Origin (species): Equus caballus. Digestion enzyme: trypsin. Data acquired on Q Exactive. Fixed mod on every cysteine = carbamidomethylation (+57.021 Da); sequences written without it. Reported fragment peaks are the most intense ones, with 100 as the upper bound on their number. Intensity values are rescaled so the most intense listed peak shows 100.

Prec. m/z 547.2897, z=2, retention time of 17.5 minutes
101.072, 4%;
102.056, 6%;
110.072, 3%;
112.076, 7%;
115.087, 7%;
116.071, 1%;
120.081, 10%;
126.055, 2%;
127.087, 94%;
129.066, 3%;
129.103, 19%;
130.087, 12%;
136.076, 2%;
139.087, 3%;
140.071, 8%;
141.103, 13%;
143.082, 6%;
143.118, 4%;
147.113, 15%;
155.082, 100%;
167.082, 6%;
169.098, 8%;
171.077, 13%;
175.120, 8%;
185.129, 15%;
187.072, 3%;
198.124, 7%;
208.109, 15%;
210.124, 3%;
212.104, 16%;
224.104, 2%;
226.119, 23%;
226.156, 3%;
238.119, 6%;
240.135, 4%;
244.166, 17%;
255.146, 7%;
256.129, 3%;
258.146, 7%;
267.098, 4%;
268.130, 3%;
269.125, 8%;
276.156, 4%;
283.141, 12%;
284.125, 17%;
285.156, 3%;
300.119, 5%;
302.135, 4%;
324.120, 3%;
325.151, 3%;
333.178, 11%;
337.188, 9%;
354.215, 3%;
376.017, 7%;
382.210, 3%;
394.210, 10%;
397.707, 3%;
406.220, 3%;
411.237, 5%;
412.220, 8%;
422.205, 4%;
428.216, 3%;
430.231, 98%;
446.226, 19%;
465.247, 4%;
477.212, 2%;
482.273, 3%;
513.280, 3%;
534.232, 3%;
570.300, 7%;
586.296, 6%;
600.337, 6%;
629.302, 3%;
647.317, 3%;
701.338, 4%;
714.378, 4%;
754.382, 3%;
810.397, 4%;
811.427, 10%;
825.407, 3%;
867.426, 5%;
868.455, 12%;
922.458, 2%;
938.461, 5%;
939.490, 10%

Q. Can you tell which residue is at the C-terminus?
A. That is lysine (K).

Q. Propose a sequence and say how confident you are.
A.
* GPAGPNGLPGEK	firm

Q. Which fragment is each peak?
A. 147.113: y1 | 276.156: y2 | 333.178: y3 | 430.231: y4 | 600.337: y6 | 714.378: y7 | 811.427: y8 | 406.220: y8++ | 868.455: y9 | 939.490: y10 | 155.082: b2 | 226.119: b3 | 283.141: b4 | 129.103: y1-H2O | 130.087: y1-NH3 | 258.146: y2-H2O | 412.220: y4-H2O | 397.707: y8-NH3++ | 922.458: y10-NH3 | 208.109: b3-H2O | 477.212: b6-NH3 | 534.232: b7-NH3 | 647.317: b8-NH3 | 127.087: a2 | 198.124: a3 | 255.146: a4 | 101.072: int(AG-CO) | 129.066: int(AG) | 141.103: int(PA-CO) | 169.098: int(PA) | 187.072: int(GE) | 212.104: int(PN) | 269.125: int(GPN) | 284.125: int(PGE) | 285.156: int(NGL) | 382.210: int(PNGL) | 102.056: E immonium

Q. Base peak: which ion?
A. The identity of the m/z 155.082 peak is b2: the first 2 residues (GP), charge 1+.

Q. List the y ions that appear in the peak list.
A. y1, y2, y3, y4, y6, y7, y8, y9 and y10.

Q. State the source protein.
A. Collagen type III alpha 1 chain (COL3A1, A0A9L0T3T3), residues 489 to 500.